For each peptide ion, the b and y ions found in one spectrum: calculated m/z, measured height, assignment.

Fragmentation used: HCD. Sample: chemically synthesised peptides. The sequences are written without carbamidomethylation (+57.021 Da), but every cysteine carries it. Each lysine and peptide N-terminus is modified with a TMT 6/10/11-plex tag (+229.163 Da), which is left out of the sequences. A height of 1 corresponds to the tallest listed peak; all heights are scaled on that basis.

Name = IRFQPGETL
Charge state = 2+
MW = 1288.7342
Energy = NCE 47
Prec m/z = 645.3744
# mass/charge Relative Ion
132.102 0.477 y1
233.150 0.400 y2
343.254 0.569 b1
387.745 0.369 b4²⁺
436.271 0.138 b5²⁺
464.782 0.277 b6²⁺
499.355 0.292 b2
529.303 0.231 b7²⁺
646.424 1.000 b3
774.482 0.154 b4
928.557 0.092 b6
1057.599 0.046 b7

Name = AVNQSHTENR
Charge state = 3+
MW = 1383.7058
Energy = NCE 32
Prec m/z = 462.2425
# mass/charge Relative Ion
175.119 0.190 y1
289.162 0.380 y2
301.207 0.250 b1
328.659 0.300 y5²⁺
372.175 0.090 y6²⁺
400.276 0.390 b2
418.204 0.270 y3
433.738 0.160 b6²⁺
514.319 0.670 b3
519.252 1.000 y4
642.377 0.410 b4
656.311 0.610 y5
729.409 0.390 b5
743.343 0.300 y6

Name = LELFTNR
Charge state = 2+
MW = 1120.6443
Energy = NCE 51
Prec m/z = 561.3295
# mass/charge Relative Ion
175.119 0.420 y1
289.162 0.060 y2
343.254 0.320 b1
390.210 0.060 y3
472.297 1.000 b2
537.278 0.030 y4
585.381 0.280 b3
650.362 0.060 y5
732.449 0.040 b4
779.405 0.020 y6

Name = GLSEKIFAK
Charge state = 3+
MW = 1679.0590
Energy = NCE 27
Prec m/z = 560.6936
# mass/charge Relative Ion
287.192 0.160 b1
376.276 0.430 y1
400.276 0.160 b2
447.313 0.380 y2
487.308 0.590 b3
532.865 0.790 y5²⁺
543.850 1.000 b6²⁺
594.381 0.750 y3
597.387 0.100 y6²⁺
616.350 0.470 b4
617.384 0.490 b7²⁺
640.903 0.390 y7²⁺
652.903 0.240 b8²⁺
707.465 0.160 y4

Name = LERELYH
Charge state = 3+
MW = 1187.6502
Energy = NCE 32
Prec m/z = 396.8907
# mass/charge Relative Ion
156.077 1.000 y1
314.703 0.130 b3²⁺
319.140 0.110 y2
343.254 0.130 b1
359.188 0.030 y5²⁺
379.224 0.440 b4²⁺
423.709 0.010 y6²⁺
432.224 0.030 y3
435.766 0.510 b5²⁺
472.297 0.100 b2
517.298 0.500 b6²⁺
561.267 0.020 y4
846.410 0.020 y6
870.525 0.070 b5

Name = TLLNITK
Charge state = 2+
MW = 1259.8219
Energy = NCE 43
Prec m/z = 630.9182
# mass/charge Relative Ion
331.218 1.000 b1
376.276 0.560 y1
444.302 0.850 b2
477.323 0.710 y2
557.386 0.540 b3
590.407 0.290 y3
671.429 0.830 b4
704.450 0.440 y4
784.513 0.220 b5
817.534 0.250 y5
885.561 0.100 b6
930.619 0.150 y6

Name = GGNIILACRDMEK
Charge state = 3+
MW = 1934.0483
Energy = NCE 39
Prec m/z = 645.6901
# mass/charge Relative Ion
287.192 0.114 b1
344.213 0.068 b2
376.276 0.886 y1
454.247 0.045 y5²⁺
458.256 0.523 b3
505.318 0.273 y2
569.781 0.034 y7²⁺
571.340 1.000 b4
592.842 0.091 b9²⁺
626.323 0.091 y8²⁺
650.356 0.352 b10²⁺
682.865 0.102 y9²⁺
684.424 0.636 b5
739.407 0.057 y10²⁺
751.386 0.261 y4
780.397 0.182 b12²⁺
797.508 0.239 b6
824.939 0.057 y12²⁺
868.545 0.136 b7
1028.576 0.045 b8
1251.639 0.045 y8

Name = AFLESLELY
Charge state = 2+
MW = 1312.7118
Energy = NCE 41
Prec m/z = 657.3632
# mass/charge Relative Ion
182.081 0.150 y1
295.165 0.070 y2
301.207 0.170 b1
448.276 0.380 b2
561.360 0.410 b3
690.402 0.700 b4
777.434 1.000 b5
890.518 0.240 b6
1019.561 0.240 b7

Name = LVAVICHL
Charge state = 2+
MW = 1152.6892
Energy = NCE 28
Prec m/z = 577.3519
# mass/charge Relative Ion
269.161 0.670 y2
343.254 0.080 b1
429.191 0.300 y3
442.323 0.100 b2
511.805 0.460 b7²⁺
513.360 0.220 b3
542.276 0.080 y4
612.428 0.640 b4
641.344 0.020 y5
712.381 0.030 y6
725.512 0.770 b5
811.449 0.040 y7
885.543 1.000 b6